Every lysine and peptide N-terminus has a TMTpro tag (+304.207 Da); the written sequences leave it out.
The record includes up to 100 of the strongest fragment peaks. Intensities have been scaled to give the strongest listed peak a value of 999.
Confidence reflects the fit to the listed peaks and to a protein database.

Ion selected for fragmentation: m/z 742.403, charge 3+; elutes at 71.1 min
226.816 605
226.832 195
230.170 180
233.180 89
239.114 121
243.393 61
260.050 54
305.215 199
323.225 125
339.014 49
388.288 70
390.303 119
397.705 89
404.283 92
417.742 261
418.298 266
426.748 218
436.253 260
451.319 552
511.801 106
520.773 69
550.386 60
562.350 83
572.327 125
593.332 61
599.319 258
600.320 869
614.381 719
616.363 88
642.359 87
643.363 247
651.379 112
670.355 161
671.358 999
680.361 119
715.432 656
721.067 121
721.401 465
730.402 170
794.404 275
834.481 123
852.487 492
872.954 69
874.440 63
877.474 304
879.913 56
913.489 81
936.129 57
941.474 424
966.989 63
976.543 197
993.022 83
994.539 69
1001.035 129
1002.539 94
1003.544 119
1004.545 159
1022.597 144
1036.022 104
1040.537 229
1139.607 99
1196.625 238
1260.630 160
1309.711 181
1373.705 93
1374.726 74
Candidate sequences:
- LM[+15.9949]DGGFVYGIHTYK (99%)
Modifications: oxidation on M2
Chemical formula: C91[13C]14H159N19[15N]4O27S
Calculated mass: 2224.1848 Da
Bonds covered: 11 of 13
Protein match: Putative transcriptional regulator (Bd3101, Q6MIQ0)
Residues: 75-88
Observed mass: 2224.187 Da
Order not shown by the fragments: M2-D3
What each peak is: whole tag at 305.215 | a1+ at 390.303 | y4-H2O++ at 417.742 | b1+ at 418.298 | y4++ at 426.748 | y1+ at 451.319 | y6++ at 511.801 | y7++ at 593.332 | y2+ at 614.381 | b3-CH4SO+ at 616.363 | b3+ at 680.361 | y3+ at 715.432 | parent-CH4SO+++ at 721.067 | b5-CH4SO+ at 730.402 | b5+ at 794.404 | y4-H2O+ at 834.481 | y4+ at 852.487 | b6-CH4SO+ at 877.474 | b6+ at 941.474 | b7-CH4SO+ at 976.543 | y6+ at 1022.597 | b7+ at 1040.537 | b8-CH4SO+ at 1139.607 | b9-CH4SO+ at 1196.625 | b9+ at 1260.630 | b10-CH4SO+ at 1309.711 | b10+ at 1373.705

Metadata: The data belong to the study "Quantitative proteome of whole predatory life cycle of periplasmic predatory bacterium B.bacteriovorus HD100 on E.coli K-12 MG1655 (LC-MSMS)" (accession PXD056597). In terms of species, the sample is from Bdellovibrio bacteriovorus HD100. Sample conditions: strain: HD100 and K-12 MG1655; material: cell pellet; genotype: wild type; medium: Ca/HEPES buffer. Digestion protease: trypsin. Source instrument: Orbitrap Fusion Lumos.